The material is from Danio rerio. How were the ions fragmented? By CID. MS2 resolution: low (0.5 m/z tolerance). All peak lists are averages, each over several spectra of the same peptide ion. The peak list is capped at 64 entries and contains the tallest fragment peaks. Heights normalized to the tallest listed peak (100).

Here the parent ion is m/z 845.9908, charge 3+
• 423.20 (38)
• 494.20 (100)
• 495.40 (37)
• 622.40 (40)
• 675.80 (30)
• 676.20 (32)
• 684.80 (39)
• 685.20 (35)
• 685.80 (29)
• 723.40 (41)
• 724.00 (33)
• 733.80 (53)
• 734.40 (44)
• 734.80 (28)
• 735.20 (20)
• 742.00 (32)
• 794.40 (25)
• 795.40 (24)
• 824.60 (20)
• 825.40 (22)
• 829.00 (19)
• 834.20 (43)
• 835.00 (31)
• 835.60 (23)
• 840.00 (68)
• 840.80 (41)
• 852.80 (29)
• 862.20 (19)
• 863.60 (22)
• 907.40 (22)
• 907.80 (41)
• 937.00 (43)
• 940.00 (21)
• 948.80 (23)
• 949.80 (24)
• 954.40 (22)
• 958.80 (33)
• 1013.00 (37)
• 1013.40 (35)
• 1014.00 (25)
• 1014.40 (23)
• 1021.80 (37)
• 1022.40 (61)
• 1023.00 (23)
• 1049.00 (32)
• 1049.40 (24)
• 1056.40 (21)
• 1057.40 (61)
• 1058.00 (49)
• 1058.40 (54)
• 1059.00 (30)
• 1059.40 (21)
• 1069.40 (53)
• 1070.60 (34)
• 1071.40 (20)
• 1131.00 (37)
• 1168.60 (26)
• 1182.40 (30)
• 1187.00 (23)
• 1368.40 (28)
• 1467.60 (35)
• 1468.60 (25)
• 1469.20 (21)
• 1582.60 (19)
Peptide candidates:
  NADM(+15.99)SEDM(+15.99)QQDAVDC(+57.02)ATQAM(+15.99)EK (very high)
Intensity explained: 49%; Stretches of unproven order: N1-E6, D7-Q9, D11-A12, E21-K22
Fragment assignments: {"423.20": "y(3)", "494.20": "y(4)", "495.40": "y(4) isotope", "622.40": "y(5)", "675.80": "b(12)-H2O^2", "684.80": "b(12)^2", "723.40": "y(6)", "734.40": "b(13)^2", "742.00": "y(13)^2", "794.40": "y(7)", "840.00": "precursor-H2O^3", "907.80": "b(16)^2", "937.00": "y(16)^2", "948.80": "b(17)-H2O^2", "954.40": "y(8)", "1013.00": "b(18)-H2O^2", "1021.80": "b(18)^2", "1057.40": "b(19)^2", "1069.40": "y(9)", "1070.60": "y(9) isotope", "1131.00": "b(20)^2", "1168.60": "y(10)", "1182.40": "b(10)", "1368.40": "b(12)", "1467.60": "b(13)", "1468.60": "b(13) isotope", "1582.60": "b(14)"}